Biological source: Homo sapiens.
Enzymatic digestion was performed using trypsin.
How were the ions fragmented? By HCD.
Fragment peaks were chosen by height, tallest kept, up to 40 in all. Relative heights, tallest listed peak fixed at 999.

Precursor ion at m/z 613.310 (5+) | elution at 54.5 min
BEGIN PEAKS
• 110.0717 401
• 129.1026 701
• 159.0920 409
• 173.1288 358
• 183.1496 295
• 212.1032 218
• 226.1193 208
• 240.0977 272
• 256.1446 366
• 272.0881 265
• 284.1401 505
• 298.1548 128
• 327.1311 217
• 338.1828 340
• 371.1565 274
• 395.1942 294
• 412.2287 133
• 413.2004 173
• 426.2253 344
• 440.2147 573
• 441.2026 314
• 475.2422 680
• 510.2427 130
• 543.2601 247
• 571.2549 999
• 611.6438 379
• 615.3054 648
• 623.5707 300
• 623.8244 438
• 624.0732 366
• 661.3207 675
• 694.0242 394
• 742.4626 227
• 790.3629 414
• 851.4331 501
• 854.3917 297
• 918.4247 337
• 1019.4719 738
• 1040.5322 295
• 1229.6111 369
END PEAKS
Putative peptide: [-17.0265]-QESLMPWKPQLFHLDPITQEWHYR (good)
Matched intensity: 51%
From protein: Oxysterol-binding protein-related protein 5 (OSBPL5, Q9H0X9)
Measured neutral mass: 3061.514 Da
Order taken from the database: Q1-L4, M5-K8, P9-D15, P16-I17, Y23-R24
Matched peaks: {"y(7)": 1019.47, "y(3)": 475.24, "y(4)": 661.32, "y(9)^2": 615.31, "internal PW": 284.14, "b(14)-NH3^2": 851.43, "y(5)": 790.36, "immonium W": 159.09, "immonium H": 110.07, "y(16)^3": 694.02, "y(9)": 1229.61, "internal PW-CO": 256.14, "y(2)": 338.18, "y(6)": 918.42, "b(4)": 441.20, "y(16)^2": 1040.53, "internal PQ": 226.12, "y(7)^2": 510.24}